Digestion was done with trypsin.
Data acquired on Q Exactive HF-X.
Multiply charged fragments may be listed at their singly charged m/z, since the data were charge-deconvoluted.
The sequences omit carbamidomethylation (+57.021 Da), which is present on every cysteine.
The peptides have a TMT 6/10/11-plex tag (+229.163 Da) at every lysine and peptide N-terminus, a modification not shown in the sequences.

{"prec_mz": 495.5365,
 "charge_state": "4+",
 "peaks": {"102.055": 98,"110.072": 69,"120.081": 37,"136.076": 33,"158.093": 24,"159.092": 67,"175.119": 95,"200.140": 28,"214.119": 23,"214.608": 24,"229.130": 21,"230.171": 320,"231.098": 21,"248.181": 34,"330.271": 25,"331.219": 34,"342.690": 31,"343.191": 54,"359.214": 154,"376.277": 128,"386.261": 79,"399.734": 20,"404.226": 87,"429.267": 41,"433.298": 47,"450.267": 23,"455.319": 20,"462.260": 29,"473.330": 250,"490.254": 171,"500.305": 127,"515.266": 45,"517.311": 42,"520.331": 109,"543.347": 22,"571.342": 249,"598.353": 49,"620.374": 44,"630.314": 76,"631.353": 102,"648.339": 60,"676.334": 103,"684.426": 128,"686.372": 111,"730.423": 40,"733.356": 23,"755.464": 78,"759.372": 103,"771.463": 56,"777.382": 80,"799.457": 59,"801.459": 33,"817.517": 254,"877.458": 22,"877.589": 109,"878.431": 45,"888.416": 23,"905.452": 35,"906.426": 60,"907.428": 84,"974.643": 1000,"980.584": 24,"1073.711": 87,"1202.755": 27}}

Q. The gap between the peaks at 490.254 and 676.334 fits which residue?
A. Between the peaks lies a gap of 186.080, matching tryptophan (W), for which the residue mass is 186.079.

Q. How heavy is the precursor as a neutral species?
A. Applying (m/z − 1.00728) × 4 yields 1978.117 Da.

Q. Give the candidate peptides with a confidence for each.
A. EMWTEVPKSGK, probability 0.99

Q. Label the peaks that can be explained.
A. Imm-E at 102.06, Imm-W at 159.09, whole tag at 230.17, int(TE) at 231.10, a1+ at 331.22, b1+ at 359.21, y1+ at 376.28, y2+ at 433.30, int(PK) at 455.32, a2+ at 462.26, b2+ at 490.25, y3+ at 520.33, a3+ at 648.34, b3+ at 676.33, b4-H2O+ at 759.37, b4+ at 777.38, y4+ at 877.59, a5+ at 878.43, b5-H2O+ at 888.42, b5+ at 906.43, y5+ at 974.64, y6+ at 1073.71, y7+ at 1202.76

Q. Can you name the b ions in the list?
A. b1, b2, b3, b4 and b5.

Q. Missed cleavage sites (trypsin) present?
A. Cleavage was missed after K8, for a total of 1.